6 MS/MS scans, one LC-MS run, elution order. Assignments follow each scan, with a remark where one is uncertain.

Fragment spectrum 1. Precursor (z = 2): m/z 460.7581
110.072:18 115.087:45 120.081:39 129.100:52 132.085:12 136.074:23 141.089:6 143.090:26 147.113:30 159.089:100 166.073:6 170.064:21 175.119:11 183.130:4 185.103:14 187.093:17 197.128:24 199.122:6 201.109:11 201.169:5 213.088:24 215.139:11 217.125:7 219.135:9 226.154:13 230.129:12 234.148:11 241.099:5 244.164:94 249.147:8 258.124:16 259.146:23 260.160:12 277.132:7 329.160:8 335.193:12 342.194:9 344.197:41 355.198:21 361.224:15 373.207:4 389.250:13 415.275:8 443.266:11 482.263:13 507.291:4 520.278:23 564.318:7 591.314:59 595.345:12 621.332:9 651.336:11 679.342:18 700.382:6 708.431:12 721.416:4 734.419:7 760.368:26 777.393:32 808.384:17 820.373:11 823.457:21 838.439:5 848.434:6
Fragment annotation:
m/z 147.11: y1
m/z 234.15: y2
m/z 335.19: y3
m/z 482.26: y4
m/z 595.35: y5
m/z 708.43: y6
m/z 823.46: y7
m/z 213.09: b2
m/z 120.08: imm. F
Likeliest peptide: PDILFTSK [good]
Modifications: none; Calculated monoisotopic mass: 919.5015 Da

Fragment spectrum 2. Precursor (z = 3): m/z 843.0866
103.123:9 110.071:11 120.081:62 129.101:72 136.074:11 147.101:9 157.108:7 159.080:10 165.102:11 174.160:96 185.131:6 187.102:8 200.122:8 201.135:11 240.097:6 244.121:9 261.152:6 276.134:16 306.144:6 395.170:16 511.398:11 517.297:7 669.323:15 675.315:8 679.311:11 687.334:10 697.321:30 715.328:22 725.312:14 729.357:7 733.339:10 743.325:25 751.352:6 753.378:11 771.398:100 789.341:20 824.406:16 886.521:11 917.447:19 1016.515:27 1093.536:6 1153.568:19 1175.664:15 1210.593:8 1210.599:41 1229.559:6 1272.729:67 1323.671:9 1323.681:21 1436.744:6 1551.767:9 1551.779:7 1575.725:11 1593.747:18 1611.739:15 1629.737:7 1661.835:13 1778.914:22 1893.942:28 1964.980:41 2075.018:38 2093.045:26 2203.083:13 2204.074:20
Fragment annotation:
m/z 675.32: y5
m/z 917.45: y7
m/z 1016.52: y8
m/z 1153.57: y9
m/z 1210.60: y10
m/z 1323.68: y11
m/z 1436.74: y12
m/z 1551.78: y13
m/z 1778.91: y15
m/z 1893.94: y16
m/z 1964.98: y17
m/z 2093.05: y18
m/z 306.14: b3
m/z 157.11: y1-H2O
m/z 1661.84: y14-H2O
m/z 2075.02: y18-H2O
m/z 2203.08: y19-H2O
m/z 2204.07: y19-NH3
m/z 110.07: imm. H
m/z 120.08: imm. F
Likeliest peptide: SAFQQADVQDIIGHVELSEHFR picked at isotope +1 [firm]
Modifications: none; Calculated monoisotopic mass: 2525.2299 Da

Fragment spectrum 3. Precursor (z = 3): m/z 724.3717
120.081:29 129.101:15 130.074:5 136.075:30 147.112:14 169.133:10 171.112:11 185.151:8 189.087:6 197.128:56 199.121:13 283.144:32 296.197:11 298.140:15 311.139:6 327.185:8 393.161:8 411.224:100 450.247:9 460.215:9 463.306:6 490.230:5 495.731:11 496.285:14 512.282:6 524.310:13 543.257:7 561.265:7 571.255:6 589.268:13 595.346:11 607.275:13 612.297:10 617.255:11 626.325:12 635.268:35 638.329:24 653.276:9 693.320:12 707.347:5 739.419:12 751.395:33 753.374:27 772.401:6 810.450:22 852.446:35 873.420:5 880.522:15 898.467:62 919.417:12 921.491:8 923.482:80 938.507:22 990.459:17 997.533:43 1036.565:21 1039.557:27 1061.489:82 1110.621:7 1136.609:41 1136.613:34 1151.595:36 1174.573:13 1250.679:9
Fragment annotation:
m/z 147.11: y1
m/z 751.40: y6
m/z 898.47: y7
m/z 997.53: y8
m/z 1110.62: y9
m/z 189.09: b2
m/z 693.32: b6
m/z 919.42: b8
m/z 460.22: b8 2+
m/z 990.46: b9
m/z 495.73: b9 2+
m/z 1061.49: b10
m/z 1174.57: b11
m/z 129.10: y1-H2O
m/z 852.45: y15-H2O 2+
m/z 561.27: b5-NH3
m/z 873.42: b16-NH3 2+
m/z 298.14: int. PEA
m/z 490.23: int. FIND
m/z 120.08: imm. F
m/z 136.08: imm. Y
Likeliest peptide: STNFKDPEAAIVFINDYVK [firm]
Modifications: none; Calculated monoisotopic mass: 2170.0946 Da

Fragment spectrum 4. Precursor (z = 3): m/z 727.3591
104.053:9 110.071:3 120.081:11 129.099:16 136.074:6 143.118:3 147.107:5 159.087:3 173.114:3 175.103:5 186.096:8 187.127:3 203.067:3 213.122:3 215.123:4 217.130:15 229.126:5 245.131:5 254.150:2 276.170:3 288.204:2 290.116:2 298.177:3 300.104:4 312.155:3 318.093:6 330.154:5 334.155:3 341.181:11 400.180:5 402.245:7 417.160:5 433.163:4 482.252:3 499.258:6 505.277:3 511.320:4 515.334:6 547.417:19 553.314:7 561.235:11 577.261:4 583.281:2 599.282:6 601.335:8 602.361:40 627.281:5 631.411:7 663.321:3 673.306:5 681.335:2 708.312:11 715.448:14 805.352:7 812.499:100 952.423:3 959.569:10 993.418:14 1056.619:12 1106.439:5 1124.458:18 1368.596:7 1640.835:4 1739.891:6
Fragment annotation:
m/z 402.25: y4
m/z 515.33: y5
m/z 602.36: y6
m/z 715.45: y7
m/z 812.50: y8
m/z 959.57: y9
m/z 1056.62: y10
m/z 1124.46: b10
m/z 1368.60: b12
m/z 330.15: b6-NH3 2+
m/z 1106.44: b10-H2O
m/z 245.13: int. PF
m/z 276.17: int. FK
m/z 298.18: int. PIS
m/z 104.05: imm. M
m/z 120.08: imm. F
Likeliest peptide: DADVFKN[Deamidated]GEM[Oxidation]PFPISLAVGR [good]
Modifications: deamidation on N7 and oxidation on M10; Calculated monoisotopic mass: 2179.0620 Da

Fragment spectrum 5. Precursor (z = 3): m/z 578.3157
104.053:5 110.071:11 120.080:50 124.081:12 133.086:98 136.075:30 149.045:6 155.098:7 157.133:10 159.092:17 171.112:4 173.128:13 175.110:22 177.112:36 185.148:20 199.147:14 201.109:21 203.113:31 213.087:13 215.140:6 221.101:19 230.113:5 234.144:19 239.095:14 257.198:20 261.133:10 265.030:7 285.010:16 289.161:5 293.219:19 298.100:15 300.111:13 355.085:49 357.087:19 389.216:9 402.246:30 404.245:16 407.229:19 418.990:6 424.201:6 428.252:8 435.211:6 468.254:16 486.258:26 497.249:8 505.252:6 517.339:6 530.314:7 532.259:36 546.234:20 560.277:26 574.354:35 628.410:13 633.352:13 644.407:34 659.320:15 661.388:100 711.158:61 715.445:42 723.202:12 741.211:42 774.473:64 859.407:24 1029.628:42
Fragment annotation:
m/z 234.14: y2
m/z 404.25: y4
m/z 517.34: y5
m/z 574.35: y6
m/z 661.39: y7
m/z 774.47: y8
m/z 546.23: b6
m/z 659.32: b7
m/z 859.41: b9
m/z 104.05: imm. M
Likeliest peptide: MGSAQALAEVISGLGLSK picked at isotope +1 [firm]
Modifications: none; Calculated monoisotopic mass: 1730.9237 Da

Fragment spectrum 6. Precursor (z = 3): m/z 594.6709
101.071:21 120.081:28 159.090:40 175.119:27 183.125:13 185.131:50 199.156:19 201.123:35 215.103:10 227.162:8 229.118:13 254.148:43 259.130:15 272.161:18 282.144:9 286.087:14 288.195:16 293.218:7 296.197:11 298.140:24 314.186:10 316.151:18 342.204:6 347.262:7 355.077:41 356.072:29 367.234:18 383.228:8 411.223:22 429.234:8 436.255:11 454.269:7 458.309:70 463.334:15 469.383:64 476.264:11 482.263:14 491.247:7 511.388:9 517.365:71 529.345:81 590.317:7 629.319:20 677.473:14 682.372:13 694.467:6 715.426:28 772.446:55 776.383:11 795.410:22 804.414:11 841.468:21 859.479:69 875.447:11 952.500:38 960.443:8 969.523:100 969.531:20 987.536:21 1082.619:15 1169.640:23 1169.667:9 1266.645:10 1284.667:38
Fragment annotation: no assignments
Likeliest peptide: unknown

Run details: Digestion enzyme: trypsin.